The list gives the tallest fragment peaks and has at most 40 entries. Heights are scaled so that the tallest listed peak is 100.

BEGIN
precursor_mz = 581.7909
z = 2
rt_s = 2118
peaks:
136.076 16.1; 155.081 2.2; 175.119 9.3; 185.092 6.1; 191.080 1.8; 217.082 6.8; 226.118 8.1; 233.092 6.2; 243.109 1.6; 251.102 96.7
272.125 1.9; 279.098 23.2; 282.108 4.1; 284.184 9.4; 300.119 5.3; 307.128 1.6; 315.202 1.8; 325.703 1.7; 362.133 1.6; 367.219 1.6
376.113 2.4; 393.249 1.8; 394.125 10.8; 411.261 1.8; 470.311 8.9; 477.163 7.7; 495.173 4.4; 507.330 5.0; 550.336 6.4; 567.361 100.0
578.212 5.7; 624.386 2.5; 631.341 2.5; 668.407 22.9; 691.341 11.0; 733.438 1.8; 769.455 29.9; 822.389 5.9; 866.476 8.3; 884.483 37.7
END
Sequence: DYDTTPPVVR
Estimated probability: 0.99
Alternative assignments: none found
Modified residues: none
Chemical formula: C51H79N13O18
Error: +0.6 ppm
Backbone bonds with an ion: 6 of 9
Organism: Bos taurus
Ion assignments: 136.076: immonium Y, 175.119: y_1, 217.082: int(DT), 251.102: a_2, 279.098: b_2, 284.184: y_5 2+, 325.703: y_6-H2O 2+, 376.113: b_3-H2O, 393.249: int(PPVV), 394.125: b_3, 470.311: y_4, 477.163: b_4-H2O, 495.173: b_4, 550.336: y_5-NH3, 567.361: y_5, 578.212: b_5-H2O, 668.407: y_6, 769.455: y_7, 866.476: y_8-H2O, 884.483: y_8

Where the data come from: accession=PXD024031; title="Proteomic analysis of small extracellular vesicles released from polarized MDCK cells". Species sampled: Canis lupus familiaris. Conditions of this sample: strain: MDCK; material: small extracellular vesicles (100,000 g pellet) from conditioned medium; medium: culture medium without fetal bovine serum. Protein digestion was performed with trypsin. Run on Q Exactive.